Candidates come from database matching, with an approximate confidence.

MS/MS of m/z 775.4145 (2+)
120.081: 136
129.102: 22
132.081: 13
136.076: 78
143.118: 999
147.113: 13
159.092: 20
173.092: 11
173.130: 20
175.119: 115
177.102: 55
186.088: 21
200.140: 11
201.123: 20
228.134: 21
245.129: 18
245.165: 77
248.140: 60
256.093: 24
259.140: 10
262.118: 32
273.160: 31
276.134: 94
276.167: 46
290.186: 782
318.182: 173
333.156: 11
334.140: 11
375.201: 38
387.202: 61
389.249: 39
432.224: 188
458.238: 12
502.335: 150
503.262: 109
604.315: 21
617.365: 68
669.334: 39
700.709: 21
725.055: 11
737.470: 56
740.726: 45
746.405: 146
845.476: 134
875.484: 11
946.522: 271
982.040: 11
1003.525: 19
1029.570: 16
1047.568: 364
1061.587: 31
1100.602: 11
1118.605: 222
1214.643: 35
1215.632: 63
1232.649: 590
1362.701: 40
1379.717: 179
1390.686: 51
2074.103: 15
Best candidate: [+57.0215]-LFNATTVEDLITR
Reliability: likely, 75%
Measured neutral mass: 1548.814 Da
Peak assignments:
y1: 175.119
y2: 276.167
y3: 389.249
y4: 502.335
y5: 617.365
y6: 746.405
y7: 845.476
y8: 946.522
y9: 1047.568
y10: 1118.605
y11: 1232.649
y12: 1379.717
b2: 318.182
b3: 432.224
b4: 503.262
b5: 604.315
y2-NH3: 259.140
y10-H2O: 1100.602
y11-H2O: 1214.643
y11-NH3: 1215.632
y12-NH3: 1362.701
a1: 143.118
a2: 290.186
AT internal: 173.092
TV-CO internal: 173.130
NA internal: 186.088
TV internal: 201.123
FN internal: 262.118
FNA internal: 333.156
imm(F): 120.081

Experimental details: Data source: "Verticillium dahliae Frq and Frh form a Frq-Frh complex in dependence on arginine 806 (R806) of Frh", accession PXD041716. Organism: Verticillium dahliae JR2. Recorded for this sample: strain: JR2; material: mycelium; medium: simulated xylem medium; time: 2 days; extract: GFP pull-down eluate. Peptides were produced with trypsin as the protease. Source instrument: Q Exactive HF. Fragment m/z values are singly charged equivalents where a charge could be assigned, and as recorded otherwise.